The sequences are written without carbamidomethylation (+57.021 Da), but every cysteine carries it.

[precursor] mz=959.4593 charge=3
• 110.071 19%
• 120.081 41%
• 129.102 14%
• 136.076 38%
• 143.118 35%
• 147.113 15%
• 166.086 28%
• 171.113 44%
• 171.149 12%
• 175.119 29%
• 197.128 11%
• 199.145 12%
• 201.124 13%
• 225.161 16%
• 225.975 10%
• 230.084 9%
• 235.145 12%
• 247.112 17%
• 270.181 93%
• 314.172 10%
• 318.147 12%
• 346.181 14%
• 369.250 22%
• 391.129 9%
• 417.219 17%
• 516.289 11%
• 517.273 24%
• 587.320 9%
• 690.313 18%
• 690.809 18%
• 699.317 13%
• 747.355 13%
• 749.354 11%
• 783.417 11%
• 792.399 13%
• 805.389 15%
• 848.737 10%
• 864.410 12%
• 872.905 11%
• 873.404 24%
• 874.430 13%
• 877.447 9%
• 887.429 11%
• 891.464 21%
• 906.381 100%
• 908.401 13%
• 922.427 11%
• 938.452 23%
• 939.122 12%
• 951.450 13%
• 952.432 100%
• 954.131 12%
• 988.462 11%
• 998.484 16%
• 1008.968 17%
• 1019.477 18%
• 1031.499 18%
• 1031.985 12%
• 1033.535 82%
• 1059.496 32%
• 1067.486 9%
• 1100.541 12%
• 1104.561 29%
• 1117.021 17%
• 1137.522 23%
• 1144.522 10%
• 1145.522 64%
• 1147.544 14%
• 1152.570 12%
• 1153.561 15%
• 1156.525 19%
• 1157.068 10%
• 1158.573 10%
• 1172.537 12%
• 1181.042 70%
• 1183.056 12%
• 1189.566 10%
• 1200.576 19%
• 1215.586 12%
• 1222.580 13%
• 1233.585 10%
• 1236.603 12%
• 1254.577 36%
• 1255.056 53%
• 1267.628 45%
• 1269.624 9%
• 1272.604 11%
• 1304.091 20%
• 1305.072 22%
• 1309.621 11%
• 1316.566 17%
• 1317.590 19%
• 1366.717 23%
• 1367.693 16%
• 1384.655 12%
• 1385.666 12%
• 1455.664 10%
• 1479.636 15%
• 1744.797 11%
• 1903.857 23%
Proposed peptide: GIVVM[Oxidation]AGDTLPIDVYCHLPVMCEDR
Reliability: high, 90%
Theoretical neutral mass: 2875.3377 Da | Precursor mass error: +6.4 ppm | Intensity explained: 45% | Protein's organism: Scophthalmus maximus | Observed mass: 2875.356 Da
Interpreted peaks: imm(H) at 110.07; imm(Y) at 136.08; a2 at 143.12; b2 at 171.11; int(VV-CO) at 171.15; y1 at 175.12; int(PV) at 197.13; int(VV) at 199.15; int(VM[Oxidation]) at 247.11; b3 at 270.18; int(VM[Oxidation]A) at 318.15; int(VVM[Oxidation]) at 346.18; b4 at 369.25; int(M[Oxidation]AGD) at 391.13; int(VVM[Oxidation]A) at 417.22; b5 at 516.29; b6 at 587.32; y7 at 906.38; y15++ at 952.43; y16++ at 1008.97; y8 at 1019.48; y17++ at 1059.50; y18++ at 1117.02; y19++ at 1145.52; y9 at 1156.53; y20-NH3++ at 1172.54; y20++ at 1181.04; y22++ at 1304.09; y10 at 1316.57; y11 at 1479.64; y15 at 1903.86
Apparently also in the isolation window: QHQGLDIVCSDGSIVYAPFDVTLEGR, charge 3, m/z 959.47; its peaks: b7 at 792.40; b8 at 891.46; y9 at 1033.54; y11 at 1267.63

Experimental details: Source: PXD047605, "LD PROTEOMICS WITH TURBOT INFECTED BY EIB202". Biological source: Scophthalmus maximus. Sample conditions: material: liver lipid droplets; time: 48 hours post-injection; treatment: PBS injection (control). Digestion of the proteins employed trypsin. Setup: Q Exactive HF, HCD.